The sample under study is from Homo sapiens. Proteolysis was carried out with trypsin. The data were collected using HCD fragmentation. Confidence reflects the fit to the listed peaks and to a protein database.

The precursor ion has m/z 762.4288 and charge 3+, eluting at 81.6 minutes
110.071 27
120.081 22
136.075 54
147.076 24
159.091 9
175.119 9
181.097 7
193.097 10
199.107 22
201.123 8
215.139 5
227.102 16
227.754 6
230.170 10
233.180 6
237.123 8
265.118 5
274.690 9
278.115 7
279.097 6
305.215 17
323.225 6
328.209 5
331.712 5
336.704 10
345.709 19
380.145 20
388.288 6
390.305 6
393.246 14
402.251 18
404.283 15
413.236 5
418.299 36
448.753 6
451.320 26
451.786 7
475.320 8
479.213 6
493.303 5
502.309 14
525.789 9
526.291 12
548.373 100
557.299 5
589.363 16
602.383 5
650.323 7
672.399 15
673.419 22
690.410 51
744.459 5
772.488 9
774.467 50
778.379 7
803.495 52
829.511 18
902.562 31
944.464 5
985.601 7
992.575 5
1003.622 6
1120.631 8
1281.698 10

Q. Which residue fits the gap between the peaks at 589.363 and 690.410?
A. Subtraction gives 101.047, which matches the residue mass of threonine (T) (101.048).

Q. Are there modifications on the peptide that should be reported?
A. Affirmative: a TMTpro tag on the N-terminus and a TMTpro tag on K15.

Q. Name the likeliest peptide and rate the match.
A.
1) [TMTpro]-GINTLVTYDMVPEPK[TMTpro], probability 98%

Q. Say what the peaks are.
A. {"451.320": "y(1)", "548.373": "y(2)", "274.690": "y(2)^2", "774.467": "y(4)", "475.320": "b(2)", "589.363": "b(3)", "690.410": "b(4)", "803.495": "b(5)", "902.562": "b(6)", "1281.698": "b(9)", "672.399": "b(4)-H2O", "985.601": "b(7)-H2O", "199.107": "int. PE-CO", "201.123": "int. VT", "215.139": "int. TL", "227.102": "int. PE", "237.123": "int. TY-CO", "265.118": "int. TY", "279.097": "int. YD", "380.145": "int. TYD", "479.213": "int. VTYD", "136.075": "immonium Y", "305.215": "tag ion"}

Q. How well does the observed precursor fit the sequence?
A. The error is +0.5 ppm relative to the theoretical m/z of 762.4284.